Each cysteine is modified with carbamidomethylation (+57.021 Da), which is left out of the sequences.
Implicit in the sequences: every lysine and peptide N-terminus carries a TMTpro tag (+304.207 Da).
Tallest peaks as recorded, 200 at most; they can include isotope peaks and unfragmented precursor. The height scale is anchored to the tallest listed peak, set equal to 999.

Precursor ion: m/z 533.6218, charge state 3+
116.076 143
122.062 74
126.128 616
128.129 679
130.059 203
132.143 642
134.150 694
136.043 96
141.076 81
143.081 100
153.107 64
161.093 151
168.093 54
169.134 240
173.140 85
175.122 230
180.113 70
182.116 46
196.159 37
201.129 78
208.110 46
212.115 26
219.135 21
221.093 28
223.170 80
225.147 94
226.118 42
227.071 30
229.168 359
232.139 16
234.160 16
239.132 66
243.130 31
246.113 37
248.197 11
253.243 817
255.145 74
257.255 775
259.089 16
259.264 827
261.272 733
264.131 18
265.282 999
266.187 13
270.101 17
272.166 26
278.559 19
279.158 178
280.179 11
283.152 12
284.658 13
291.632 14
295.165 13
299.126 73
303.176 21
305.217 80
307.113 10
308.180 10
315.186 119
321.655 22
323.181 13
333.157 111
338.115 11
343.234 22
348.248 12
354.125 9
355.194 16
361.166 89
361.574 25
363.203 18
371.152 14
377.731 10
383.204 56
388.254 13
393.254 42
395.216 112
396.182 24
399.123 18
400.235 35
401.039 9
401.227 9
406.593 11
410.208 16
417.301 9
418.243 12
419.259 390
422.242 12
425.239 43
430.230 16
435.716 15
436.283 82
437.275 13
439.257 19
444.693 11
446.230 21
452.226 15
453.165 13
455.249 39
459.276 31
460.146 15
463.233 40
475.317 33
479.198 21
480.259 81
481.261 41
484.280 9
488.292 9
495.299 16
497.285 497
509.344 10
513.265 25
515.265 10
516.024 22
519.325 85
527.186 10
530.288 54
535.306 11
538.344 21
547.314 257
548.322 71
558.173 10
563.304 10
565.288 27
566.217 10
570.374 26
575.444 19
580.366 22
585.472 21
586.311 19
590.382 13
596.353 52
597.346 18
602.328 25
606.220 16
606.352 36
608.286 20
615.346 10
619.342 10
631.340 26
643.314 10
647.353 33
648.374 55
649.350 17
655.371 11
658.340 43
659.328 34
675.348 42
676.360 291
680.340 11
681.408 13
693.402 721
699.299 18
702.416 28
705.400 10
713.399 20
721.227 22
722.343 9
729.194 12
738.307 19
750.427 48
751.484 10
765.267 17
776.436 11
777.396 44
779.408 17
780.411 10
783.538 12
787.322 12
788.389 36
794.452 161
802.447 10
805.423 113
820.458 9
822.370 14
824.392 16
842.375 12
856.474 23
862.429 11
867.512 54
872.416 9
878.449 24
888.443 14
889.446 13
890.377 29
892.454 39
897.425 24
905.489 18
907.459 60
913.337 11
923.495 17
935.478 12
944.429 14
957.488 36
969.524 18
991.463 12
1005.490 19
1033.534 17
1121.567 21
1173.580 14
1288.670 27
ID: NQEETPVPQPR, probability 99%
PTMs: only the fixed ones
Monoisotopic mass: 1597.8385 Da
Share of listed intensity explained: 38%
Cleavages seen: 9 of 10
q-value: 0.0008
Measured neutral mass: 1597.844 Da
Order not shown by the fragments: Q9-P10
Ions assigned:
| m/z | ion |
|---|---|
| 175.122 | y1 |
| 400.235 | y3 |
| 497.285 | y4 |
| 596.353 | y5 |
| 693.402 | y6 |
| 794.452 | y7 |
| 923.495 | y8 |
| 419.259 | b1 |
| 547.314 | b2 |
| 676.360 | b3 |
| 255.145 | y2-NH3 |
| 383.204 | y3-NH3 |
| 480.259 | y4-NH3 |
| 776.436 | y7-H2O |
| 905.489 | y8-H2O |
| 530.288 | b2-NH3 |
| 658.340 | b3-H2O |
| 659.328 | b3-NH3 |
| 788.389 | b4-NH3 |
| 888.443 | b5-H2O |
| 519.325 | a2 |
| 648.374 | a3 |
| 422.242 | int PVPQ |
| 305.217 | whole tag |
| 126.128 | reporter ion |
| 128.129 | reporter ion |
| 132.143 | reporter ion |
| 134.150 | reporter ion |
| 481.261 | y4-NH3 isotope |
| 548.322 | b2 isotope |
| 889.446 | b5-H2O isotope |

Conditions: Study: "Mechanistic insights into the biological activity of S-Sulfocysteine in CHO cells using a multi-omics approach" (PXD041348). Species sampled: Cricetulus griseus. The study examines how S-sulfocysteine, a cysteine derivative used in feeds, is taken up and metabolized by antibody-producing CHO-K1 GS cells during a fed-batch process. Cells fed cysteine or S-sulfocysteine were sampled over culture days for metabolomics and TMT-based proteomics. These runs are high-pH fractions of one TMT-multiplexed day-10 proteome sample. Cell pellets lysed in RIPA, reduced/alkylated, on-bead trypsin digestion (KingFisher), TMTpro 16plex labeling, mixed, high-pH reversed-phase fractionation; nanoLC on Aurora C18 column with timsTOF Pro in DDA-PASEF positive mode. The proteins underwent trypsin digestion. Acquisition was done on timsTOF Pro.